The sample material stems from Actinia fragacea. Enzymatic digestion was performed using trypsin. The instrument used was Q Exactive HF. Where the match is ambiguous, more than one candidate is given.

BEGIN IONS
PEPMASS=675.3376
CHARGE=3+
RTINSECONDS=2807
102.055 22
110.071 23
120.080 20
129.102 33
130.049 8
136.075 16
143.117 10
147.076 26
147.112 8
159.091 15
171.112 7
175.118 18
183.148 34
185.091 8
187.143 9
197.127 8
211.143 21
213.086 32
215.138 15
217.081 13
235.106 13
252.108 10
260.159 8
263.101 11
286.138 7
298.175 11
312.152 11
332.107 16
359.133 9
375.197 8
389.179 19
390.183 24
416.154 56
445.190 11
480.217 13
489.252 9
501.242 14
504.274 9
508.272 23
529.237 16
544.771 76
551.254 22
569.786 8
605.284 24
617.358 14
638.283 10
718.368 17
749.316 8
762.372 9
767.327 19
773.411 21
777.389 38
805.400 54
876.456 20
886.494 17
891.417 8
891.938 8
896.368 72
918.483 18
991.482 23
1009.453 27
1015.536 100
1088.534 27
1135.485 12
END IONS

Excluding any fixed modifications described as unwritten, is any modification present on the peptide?
No, there is none to report.

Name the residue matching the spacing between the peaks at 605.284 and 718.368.
Taking the difference yields 113.084, in agreement with leucine or isoleucine (L/I), residue mass 113.084.

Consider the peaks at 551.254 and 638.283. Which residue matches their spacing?
A gap of 87.029 fits serine (S), residue mass 87.032.

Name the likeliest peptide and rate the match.
HNEVASEEIPLSLTEAER
How sure: 99%

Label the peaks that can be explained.
y9 at 1015.536; b8 at 896.368; y7 at 805.400; b9 at 1009.453; y5 at 605.284; y9(2+) at 508.272; imm. H at 110.071; imm. E at 102.055; b5 at 551.254; b7 at 767.327; y8 at 918.483; y1 at 175.118; y6 at 718.368; b4 at 480.217; internal PLS at 298.175; b2 at 252.108; b6 at 638.283; b7-H2O at 749.316; y3 at 375.197

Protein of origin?
Spectrin beta chain (LOC116290061, A0A6P8HCV3, Actinia tenebrosa), residues 1127 to 1144.

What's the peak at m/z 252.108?
It is b2 at m/z 252.108: the first 2 residues (HN), charge 1+.